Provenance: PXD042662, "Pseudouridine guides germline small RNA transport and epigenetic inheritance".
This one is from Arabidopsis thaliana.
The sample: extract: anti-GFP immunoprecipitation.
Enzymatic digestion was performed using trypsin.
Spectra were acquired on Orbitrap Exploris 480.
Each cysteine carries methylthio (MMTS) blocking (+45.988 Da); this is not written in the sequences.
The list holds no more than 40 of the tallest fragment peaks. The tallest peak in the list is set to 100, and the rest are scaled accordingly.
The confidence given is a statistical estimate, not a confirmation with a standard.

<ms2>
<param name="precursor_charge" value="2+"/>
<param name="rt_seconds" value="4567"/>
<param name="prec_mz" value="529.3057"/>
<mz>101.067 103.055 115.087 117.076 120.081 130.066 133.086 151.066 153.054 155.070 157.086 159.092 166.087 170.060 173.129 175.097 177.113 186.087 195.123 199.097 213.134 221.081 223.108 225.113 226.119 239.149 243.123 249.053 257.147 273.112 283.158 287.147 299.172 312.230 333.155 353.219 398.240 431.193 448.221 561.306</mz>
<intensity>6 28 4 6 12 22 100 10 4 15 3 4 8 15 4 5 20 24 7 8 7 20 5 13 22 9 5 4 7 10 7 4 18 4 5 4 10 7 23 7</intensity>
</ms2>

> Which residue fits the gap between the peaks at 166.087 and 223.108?
Difference 57.021, in line with glycine (G) (residue mass 57.021).

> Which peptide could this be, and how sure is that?
GQLVVIPQGF - near certain, 99%

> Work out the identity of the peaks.
y1 = 166.087, y2 = 223.108, y4 = 448.221, y5 = 561.306, b2 = 186.087, b3 = 299.172, b4 = 398.240, y3-H2O = 333.155, y4-NH3 = 431.193, int LVV = 312.230, immonium F = 120.081

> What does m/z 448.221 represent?
Assignment for m/z 448.221: y4, i.e. the last 4 residues (PQGF), charge 1+.